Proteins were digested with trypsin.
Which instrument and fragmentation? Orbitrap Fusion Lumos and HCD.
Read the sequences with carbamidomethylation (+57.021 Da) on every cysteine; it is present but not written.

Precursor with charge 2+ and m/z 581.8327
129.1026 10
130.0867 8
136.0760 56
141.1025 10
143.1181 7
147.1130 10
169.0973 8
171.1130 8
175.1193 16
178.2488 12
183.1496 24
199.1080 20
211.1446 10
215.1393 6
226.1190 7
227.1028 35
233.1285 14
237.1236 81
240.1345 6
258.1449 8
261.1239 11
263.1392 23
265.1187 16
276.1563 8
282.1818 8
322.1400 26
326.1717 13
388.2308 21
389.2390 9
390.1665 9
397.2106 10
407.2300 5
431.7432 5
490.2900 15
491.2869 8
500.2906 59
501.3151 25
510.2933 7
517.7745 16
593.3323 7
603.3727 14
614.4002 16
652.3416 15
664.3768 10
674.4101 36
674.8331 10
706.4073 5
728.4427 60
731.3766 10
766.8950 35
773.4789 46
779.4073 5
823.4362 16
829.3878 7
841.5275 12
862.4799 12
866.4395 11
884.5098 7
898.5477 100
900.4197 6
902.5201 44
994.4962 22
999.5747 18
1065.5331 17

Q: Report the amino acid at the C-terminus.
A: That is arginine (R).

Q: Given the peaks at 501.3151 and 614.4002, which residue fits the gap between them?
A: The gap comes to 113.0851. The residue that fits is leucine or isoleucine (L/I), residue mass 113.0841.

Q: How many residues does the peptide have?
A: Number of residues: 11.

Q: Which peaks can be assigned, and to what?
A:
- Y immonium, 136.0760
- y1, 175.1193
- a2, 237.1236
- b2, 265.1187
- b3, 322.1400
- y4, 388.2308
- y5, 501.3151
- y6, 614.4002
- y7, 728.4427
- y8, 841.5275
- y9, 898.5477

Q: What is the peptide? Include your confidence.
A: TYGINLIGGVR (confidence 0.99)

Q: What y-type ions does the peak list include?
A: y1, y4, y5, y6, y7, y8 and y9.

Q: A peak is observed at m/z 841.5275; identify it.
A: The ion y8 gives the peak at m/z 841.5275; it corresponds to the last 8 residues (INLIGGVR), charge 1+.

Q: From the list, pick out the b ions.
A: b2 and b3.